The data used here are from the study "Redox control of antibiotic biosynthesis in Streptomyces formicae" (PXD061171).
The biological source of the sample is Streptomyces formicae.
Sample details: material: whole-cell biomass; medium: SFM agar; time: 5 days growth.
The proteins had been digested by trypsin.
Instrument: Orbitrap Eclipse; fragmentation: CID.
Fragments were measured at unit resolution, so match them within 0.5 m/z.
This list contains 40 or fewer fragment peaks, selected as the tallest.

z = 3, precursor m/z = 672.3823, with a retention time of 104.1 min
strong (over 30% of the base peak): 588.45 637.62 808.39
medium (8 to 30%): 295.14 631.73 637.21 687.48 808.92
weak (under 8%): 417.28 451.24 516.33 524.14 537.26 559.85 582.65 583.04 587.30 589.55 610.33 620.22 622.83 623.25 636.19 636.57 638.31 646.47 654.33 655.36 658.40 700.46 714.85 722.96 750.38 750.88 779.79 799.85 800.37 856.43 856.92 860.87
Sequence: (tmtpro)-VLEPSDLDAALAVLER
Match confidence: probable, 90%
Could also be: none in contention
Modifications: a TMTpro tag on the N-terminus | Formula: C83[13C]7H152N20[15N]2O29 | Calculated monoisotopic mass: 2014.1271 Da | Matched intensity: 11% | Source protein: GCN5-related N-acetyltransferase (KY5_5842, A0A291QGD2) | Order not shown by the fragments: V1-E3, S5-A10, L11-A12, L14-R16
Peaks accounted for: y_3 = 417.28; y_4 = 516.33; y_12^2 = 637.21; b_3 = 646.47; b_10^2 = 658.40; y_6 = 700.46